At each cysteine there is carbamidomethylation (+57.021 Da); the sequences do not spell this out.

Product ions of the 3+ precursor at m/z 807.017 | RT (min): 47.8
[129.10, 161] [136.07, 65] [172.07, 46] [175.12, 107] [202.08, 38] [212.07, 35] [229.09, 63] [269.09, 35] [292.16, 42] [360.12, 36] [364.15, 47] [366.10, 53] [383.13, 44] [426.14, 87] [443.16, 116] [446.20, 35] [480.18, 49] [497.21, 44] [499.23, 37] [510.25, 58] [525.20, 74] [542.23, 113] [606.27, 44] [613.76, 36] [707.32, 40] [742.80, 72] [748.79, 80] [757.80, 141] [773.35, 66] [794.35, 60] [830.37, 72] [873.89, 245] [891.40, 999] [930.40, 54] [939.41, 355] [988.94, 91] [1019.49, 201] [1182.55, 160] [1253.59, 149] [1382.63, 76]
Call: no peptide assigned
Neutral mass: 2418.029 Da

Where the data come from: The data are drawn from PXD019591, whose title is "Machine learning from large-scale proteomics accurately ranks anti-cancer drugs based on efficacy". Species of origin: Homo sapiens. Recorded for this sample: material: cancer cell line. Proteolytic enzyme: trypsin. Instrument for these spectra: Q Exactive Plus.